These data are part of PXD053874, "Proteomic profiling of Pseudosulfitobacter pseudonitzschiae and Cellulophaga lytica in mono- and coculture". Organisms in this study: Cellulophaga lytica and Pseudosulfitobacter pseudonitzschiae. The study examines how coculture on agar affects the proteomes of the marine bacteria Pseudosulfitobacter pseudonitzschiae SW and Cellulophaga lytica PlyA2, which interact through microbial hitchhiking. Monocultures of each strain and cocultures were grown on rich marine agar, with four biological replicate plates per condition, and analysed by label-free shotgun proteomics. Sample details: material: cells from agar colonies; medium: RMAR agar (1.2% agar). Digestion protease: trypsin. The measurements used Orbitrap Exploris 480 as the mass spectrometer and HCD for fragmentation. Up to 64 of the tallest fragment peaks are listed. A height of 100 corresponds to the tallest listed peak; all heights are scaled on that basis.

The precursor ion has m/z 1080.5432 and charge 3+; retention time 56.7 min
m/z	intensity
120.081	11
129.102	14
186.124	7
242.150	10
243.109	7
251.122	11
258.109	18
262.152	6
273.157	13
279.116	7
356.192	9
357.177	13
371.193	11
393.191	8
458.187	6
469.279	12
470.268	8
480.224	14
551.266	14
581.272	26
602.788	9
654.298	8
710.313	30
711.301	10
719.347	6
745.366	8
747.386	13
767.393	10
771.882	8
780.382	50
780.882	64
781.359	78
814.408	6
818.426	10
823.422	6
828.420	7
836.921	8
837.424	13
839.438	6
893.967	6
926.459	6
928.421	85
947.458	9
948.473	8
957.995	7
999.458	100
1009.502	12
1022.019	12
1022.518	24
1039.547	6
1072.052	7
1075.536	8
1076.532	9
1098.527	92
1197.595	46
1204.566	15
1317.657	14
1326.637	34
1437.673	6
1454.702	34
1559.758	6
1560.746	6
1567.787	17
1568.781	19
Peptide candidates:
* FMSGKPVAEQEIGNALLQEVVAFAETSMSR: almost certain
Modified residues: none | Chemical formula: C141H227N37O46S2 | Monoisotopic mass: 3238.6002 Da | Precursor error: +2.3 ppm | Explained intensity: 86% | Cleavages seen: 22 of 29 | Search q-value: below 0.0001 | Protein match: DNA helicase RecQ (Celly_0030, F0RFC3) | Residues: 351-380 | Protein's organism: Cellulophaga lytica | Neutral mass: 3238.608 Da | Residues whose order the peaks leave open: F1-M2, S3-K5, P6-V7, G13-A15, S29-R30
Assignments: 120.081 (imm(F)); 186.124 (GK internal); 242.150 (LQ internal); 243.109 (GNA internal); 251.122 (a2); 258.109 (EQ internal); 262.152 (y2); 273.157 (SGK internal); 279.116 (b2); 356.192 (IGNA internal); 357.177 (QEV internal); 371.193 (QEI internal); 393.191 (y3); 458.187 (AEQE internal); 480.224 (y4); 551.266 (b5); 581.272 (y5); 602.788 (b11^2); 710.313 (y6); 719.347 (y13-NH3^2); 747.386 (b7); 780.382 (b15^2); 780.882 (b15^2 M+1); 781.359 (y7); 818.426 (b8); 836.921 (b16^2); 837.424 (b16^2 M+1); 928.421 (y8); 947.458 (b9); 999.458 (y9); 1022.019 (b19^2); 1022.518 (b19^2 M+1); 1075.536 (b10); 1076.532 (b10 M+1); 1098.527 (y10); 1197.595 (y11); 1204.566 (b11); 1317.657 (b12); 1326.637 (y12); 1437.673 (y13-NH3); 1454.702 (y13); 1559.758 (b15); 1567.787 (y14); 1568.781 (y14 M+1)